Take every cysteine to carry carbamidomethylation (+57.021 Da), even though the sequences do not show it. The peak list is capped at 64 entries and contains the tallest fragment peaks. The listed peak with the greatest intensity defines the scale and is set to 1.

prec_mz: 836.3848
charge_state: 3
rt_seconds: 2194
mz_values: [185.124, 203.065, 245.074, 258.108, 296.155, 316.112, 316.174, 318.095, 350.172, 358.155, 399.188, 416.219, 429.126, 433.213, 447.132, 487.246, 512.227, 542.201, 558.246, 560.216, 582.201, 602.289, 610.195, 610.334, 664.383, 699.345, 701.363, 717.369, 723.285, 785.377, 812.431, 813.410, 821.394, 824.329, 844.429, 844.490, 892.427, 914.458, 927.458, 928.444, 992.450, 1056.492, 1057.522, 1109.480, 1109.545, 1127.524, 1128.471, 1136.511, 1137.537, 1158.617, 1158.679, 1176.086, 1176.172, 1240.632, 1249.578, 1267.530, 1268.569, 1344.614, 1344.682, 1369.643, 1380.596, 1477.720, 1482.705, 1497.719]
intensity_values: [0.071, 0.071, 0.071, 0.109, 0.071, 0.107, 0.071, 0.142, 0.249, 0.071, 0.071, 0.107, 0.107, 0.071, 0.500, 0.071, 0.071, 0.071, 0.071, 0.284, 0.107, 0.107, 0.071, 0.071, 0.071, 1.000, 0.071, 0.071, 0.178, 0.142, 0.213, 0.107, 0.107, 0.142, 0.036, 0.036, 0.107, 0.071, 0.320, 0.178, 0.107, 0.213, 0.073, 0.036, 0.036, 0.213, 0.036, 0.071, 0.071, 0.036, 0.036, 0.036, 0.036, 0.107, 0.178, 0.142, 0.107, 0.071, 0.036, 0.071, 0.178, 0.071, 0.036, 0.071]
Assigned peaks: 602.289 = y5, 699.345 = y6 +P, 350.172 = y6^2, 812.431 = y7 +L, 927.458 = y8 +D, 1056.492 = y9 +E, 1127.524 = y10 +A, 1240.632 = y11 +L, 1369.643 = y12 +E, 1497.719 = y13 +Q, 203.065 = b2 +DS, 318.095 = b3 +D, 447.132 = b4 +E, 560.216 = b5 +I, 723.285 = b6 +Y, 824.329 = b7 +T, 1267.530 = b11, 1380.596 = b12 +L, 429.126 = b4-H2O, 542.201 = b5-H2O, 245.074 = int. DE, 258.108 = int. QE, 316.112 = int. AED
ID: DSDEIYTSVQELAEDLPDNTPR
P(correct): 99%
Mods: none; Formula: C105H163N27O44; Mass error: -0.9 ppm; Bonds covered: 15 of 21; Residues the ladder does not order: D1-S2, S8-V9, D18-R22

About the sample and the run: Sample details: organism: Schwanniomyces etchellsii; strain: CECT 11406; material: yeast cells. Enzymatic digestion was performed using trypsin. Data acquired on TripleTOF 6600+.